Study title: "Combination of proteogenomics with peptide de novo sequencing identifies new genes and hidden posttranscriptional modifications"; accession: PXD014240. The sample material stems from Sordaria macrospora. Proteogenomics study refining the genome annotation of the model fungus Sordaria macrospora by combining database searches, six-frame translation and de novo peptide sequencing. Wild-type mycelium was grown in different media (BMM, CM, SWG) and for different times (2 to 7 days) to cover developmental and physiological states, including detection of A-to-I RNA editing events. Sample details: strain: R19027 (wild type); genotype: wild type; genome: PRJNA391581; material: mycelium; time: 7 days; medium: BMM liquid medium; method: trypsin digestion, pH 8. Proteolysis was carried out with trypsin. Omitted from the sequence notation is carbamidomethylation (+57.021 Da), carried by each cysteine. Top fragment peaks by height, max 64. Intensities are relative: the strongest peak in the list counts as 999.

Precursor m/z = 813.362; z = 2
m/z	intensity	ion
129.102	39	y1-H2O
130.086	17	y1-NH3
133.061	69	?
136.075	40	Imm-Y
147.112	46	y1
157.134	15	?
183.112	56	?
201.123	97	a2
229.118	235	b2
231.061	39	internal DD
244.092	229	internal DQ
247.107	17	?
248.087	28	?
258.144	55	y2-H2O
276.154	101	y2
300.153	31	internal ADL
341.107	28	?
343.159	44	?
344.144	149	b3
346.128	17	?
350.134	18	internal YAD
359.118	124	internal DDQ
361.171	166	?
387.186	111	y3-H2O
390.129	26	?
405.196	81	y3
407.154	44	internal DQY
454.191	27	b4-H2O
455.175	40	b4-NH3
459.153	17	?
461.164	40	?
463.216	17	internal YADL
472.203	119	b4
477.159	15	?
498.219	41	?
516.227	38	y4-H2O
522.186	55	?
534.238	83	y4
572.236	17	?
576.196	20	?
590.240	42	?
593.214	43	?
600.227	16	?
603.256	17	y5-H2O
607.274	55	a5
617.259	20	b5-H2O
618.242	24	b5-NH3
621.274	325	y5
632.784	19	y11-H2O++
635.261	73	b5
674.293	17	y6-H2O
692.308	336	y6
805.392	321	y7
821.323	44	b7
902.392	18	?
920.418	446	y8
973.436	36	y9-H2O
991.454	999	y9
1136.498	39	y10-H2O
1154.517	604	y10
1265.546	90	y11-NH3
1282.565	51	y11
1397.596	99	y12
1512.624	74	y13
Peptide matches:
1. LDDQYADLASEEEK	0.99
Calculated monoisotopic mass: 1624.7104 Da; Matched intensity: 87%; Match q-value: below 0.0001; Source protein: Heat shock protein Hsp88 (SMACR_01721, A0A8S8ZYJ1); Species: Sordaria macrospora; Order not shown by the fragments: none